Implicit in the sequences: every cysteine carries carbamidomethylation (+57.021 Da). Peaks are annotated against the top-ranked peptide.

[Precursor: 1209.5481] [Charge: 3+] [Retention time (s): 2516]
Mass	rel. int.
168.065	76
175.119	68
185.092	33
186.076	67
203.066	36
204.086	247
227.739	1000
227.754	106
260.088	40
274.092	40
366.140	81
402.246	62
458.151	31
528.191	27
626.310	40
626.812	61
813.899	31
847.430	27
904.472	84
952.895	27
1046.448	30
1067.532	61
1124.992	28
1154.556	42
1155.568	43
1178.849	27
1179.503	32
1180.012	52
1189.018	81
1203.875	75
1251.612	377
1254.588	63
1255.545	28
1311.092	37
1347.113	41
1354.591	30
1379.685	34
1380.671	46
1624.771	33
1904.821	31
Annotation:
1251.612	y12
904.472	y9
1203.875	precursor-NH3(3+)
175.119	y1
402.246	y3
1067.532	y10
626.812	y12(2+) isotope
1180.012	b23-H2O(2+) isotope
1155.568	y11 isotope
1154.556	y11
260.088	b3
626.310	y12(2+)
203.066	b2
1624.771	y16
1179.503	b23-H2O(2+)
458.151	b5-H2O
Peptide: SDGDTDSVSTMVVHDVEEVSGTQPSYGGGTMVVQR - fairly high, 90%
Mods: none; Precursor mass error: +2.1 ppm; Intensity explained: 34%; Cleavages seen: 9 of 34; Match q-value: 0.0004; Residues whose order the peaks leave open: S1-D2, D4-V19, S20-Q23, G27-V32, V33-Q34

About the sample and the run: Digestion: trypsin. Fragmentation was carried out by HCD.